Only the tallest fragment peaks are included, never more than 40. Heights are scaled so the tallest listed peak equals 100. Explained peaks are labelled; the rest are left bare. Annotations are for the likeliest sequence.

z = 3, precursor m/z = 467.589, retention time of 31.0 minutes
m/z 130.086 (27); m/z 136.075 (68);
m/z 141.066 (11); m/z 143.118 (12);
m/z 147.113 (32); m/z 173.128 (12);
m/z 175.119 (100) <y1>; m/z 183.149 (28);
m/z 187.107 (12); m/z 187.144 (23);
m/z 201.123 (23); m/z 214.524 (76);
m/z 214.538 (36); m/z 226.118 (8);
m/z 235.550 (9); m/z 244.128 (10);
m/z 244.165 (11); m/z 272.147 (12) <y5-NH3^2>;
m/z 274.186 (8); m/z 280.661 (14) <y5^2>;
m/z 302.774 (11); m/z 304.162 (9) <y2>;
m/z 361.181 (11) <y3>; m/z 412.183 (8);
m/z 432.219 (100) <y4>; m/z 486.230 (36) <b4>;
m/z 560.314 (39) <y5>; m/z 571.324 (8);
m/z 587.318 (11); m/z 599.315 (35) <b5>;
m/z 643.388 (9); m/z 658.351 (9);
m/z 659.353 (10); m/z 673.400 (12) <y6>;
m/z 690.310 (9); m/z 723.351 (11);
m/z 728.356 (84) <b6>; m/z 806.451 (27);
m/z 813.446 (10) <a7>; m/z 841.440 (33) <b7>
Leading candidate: VRDDLELKAGER
Reliability: 99%
Other possibilities: none found
PTMs: none
Theoretical neutral mass: 1399.7419 Da
Explained intensity: 49%
Cleavages seen: 8 of 11
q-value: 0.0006
Measured neutral mass: 1399.745 Da
Order not fixed by the main ion series: V1-D4

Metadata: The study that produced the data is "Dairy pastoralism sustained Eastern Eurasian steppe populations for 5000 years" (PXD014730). The digesting enzyme was trypsin. The peptides were measured on Q Exactive.